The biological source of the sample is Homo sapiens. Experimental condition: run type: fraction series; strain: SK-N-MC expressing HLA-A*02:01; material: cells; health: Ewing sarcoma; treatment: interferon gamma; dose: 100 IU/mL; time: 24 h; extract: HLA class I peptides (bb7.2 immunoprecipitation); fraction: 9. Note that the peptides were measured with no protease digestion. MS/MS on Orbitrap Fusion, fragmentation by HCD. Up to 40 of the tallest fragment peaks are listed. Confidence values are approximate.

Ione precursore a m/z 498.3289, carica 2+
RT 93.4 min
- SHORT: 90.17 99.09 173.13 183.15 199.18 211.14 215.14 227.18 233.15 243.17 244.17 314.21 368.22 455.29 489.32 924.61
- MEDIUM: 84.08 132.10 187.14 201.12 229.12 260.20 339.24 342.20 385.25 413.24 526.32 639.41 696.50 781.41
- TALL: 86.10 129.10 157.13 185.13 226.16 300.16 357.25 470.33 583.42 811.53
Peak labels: 132.10 (y1 +L), 260.20 (y2 +K), 357.25 (y3 +P), 470.33 (y4 +L), 583.42 (y5 +L), 696.50 (y6 +L), 811.53 (y7 +D), 924.61 (y8 +L), 185.13 (b2 +AL), 300.16 (b3 +D), 413.24 (b4 +L), 526.32 (b5 +L), 639.41 (b6 +L), 243.17 (y2-NH3), 339.24 (y3-H2O), 157.13 (a2), 385.25 (a4), 489.32 (parent-H2O 2+), 183.15 (int LP-CO), 199.18 (int LL-CO), 201.12 (int LD-CO), 211.14 (int LP), 226.16 (int PK), 227.18 (int LL), 229.12 (int LD), 342.20 (int LDL), 455.29 (int LDLL), 84.08 (immonium K-NH3), 86.10 (immonium L/I)
Call: ALDLLLPKL (confidence 99%)
Modifications: none
Monoisotopic mass: 994.6427 Da
Mass error: +0.6 ppm
Matched intensity: 91%
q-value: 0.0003
Source protein: Adenylosuccinate lyase (ADSL, P30566)
Protein positions: 127-135
Organism: Homo sapiens
Observed mass: 994.643 Da